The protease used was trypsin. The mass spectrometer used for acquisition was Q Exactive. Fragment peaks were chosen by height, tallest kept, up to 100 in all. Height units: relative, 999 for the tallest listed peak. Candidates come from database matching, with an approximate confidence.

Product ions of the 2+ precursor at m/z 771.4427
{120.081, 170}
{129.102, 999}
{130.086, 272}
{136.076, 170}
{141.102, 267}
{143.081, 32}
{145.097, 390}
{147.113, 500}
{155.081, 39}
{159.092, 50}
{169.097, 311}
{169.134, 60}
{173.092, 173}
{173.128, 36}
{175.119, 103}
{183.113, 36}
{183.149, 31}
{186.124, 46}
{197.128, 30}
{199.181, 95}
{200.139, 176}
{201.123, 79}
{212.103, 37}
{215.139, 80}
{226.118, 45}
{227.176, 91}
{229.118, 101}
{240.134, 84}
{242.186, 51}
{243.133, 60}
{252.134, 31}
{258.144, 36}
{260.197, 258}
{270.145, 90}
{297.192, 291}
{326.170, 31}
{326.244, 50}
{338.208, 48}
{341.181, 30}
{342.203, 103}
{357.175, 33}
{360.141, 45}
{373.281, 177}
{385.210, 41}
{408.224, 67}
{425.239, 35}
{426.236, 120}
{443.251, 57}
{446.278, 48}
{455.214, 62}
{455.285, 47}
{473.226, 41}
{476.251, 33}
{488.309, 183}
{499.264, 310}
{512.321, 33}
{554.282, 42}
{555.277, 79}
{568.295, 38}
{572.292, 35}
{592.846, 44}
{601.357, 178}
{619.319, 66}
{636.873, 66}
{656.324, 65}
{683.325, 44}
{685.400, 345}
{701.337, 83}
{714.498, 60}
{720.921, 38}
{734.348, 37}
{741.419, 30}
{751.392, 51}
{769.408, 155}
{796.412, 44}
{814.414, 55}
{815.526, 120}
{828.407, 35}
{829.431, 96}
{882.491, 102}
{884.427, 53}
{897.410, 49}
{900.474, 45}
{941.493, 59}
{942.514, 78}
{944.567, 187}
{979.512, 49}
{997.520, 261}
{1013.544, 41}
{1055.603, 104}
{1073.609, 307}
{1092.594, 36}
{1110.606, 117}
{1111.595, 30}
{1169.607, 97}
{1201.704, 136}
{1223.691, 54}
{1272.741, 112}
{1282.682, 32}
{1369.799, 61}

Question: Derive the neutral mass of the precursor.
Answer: A neutral mass of 1540.871 Da follows from (m/z − 1.00728) × 2.

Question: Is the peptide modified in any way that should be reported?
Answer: None.

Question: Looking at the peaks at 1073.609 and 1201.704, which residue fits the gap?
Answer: That is a gap of 128.095, so it matches lysine (K) (residue mass 128.095).

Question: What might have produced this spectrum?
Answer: {"TAPAKEETLIDLIK": "99%"}

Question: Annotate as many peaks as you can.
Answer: y1-H2O at 129.102, y1-NH3 at 130.086, a2 at 145.097, y1 at 147.113, b2-H2O at 155.081, b2 at 173.092, internal-APA at 240.134, y2-H2O at 242.186, b3-H2O at 252.134, y2 at 260.197, b3 at 270.145, internal-PAK at 297.192, b4 at 341.181, internal-LID at 342.203, internal-EET at 360.141, y3 at 373.281, internal-PAKE at 426.236, internal-TLID at 443.251, internal-LIDL at 455.285, internal-EETL at 473.226, y4 at 488.309, internal-PAKEE at 555.277, y10-NH3++ at 592.846, y10++ at 601.357, y11++ at 636.873, internal-PAKEET at 656.324, y12++ at 685.400, y13++ at 720.921, y7 at 815.526, b8 at 828.407, b9 at 941.493, y8 at 944.567, y9-H2O at 1055.603, y9 at 1073.609, b11 at 1169.607, y10 at 1201.704, y11 at 1272.741, b12 at 1282.682, y12 at 1369.799

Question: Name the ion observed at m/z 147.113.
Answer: m/z 147.113 = y1; the last residue (K), charge 1+.